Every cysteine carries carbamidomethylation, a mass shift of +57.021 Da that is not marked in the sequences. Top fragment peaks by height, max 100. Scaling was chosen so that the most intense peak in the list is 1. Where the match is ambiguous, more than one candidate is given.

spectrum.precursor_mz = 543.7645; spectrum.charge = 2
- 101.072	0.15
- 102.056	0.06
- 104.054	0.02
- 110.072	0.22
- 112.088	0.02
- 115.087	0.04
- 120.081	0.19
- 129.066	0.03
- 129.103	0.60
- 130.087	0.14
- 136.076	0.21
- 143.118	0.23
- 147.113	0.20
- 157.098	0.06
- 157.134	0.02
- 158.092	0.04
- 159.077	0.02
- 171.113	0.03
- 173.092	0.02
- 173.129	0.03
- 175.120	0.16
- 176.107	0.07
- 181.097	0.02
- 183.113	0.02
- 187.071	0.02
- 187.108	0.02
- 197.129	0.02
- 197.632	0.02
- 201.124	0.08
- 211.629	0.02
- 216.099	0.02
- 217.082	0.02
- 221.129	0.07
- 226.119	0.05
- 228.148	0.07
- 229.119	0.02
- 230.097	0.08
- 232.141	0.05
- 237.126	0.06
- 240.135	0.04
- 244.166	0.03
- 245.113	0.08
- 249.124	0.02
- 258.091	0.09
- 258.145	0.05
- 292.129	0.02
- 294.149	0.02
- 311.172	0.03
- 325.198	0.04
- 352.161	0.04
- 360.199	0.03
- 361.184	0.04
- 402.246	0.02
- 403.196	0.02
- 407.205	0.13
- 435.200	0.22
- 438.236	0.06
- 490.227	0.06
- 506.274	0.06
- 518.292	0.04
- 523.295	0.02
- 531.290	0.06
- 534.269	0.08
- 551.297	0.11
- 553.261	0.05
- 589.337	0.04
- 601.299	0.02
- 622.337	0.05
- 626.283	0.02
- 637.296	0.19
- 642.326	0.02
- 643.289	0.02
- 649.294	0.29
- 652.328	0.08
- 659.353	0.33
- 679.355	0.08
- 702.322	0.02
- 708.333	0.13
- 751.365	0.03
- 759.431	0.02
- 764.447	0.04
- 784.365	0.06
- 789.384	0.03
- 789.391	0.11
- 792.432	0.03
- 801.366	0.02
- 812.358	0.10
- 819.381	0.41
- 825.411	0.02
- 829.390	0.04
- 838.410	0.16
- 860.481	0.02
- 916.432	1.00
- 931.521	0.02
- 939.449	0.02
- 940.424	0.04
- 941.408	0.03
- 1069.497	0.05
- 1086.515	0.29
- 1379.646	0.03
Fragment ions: 147.113 y1, 438.236 y3, 553.261 y4, 652.328 y5, 789.391 y6, 435.200 b4, 534.269 b5, 649.294 b6, 812.358 b7, 940.424 b8, 129.103 y1-18, 130.087 y1-17, 258.145 y2-17, 407.205 a4, 506.274 a5, 784.365 a7, 352.161 internal HVD, 101.072 Imm-Q, 110.072 Imm-H, 136.076 Imm-Y
Interpretation: (pyro)-QSVHVDYQK
Certainty: very high, 99%
Could also be: none in contention
Modifications: cyclisation to pyroglutamate on the N-terminus
Elemental formula: C48H71N13O16
Theoretical neutral mass: 1085.5142 Da
Explained intensity: 34%
Bonds covered: 6 of 8
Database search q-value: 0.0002
Taxon: Trypanosoma brucei
Observed mass: 1085.514 Da

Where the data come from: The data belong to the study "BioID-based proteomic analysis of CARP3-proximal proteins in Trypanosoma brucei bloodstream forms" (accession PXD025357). The sample under study is from Trypanosoma brucei. The sample: material: cells; time: bloodstream form. Protein cleavage by trypsin. Acquisition was done on Q Exactive. The peak lists were processed by MaxQuant, which moves fragments of known charge to their 1+ m/z.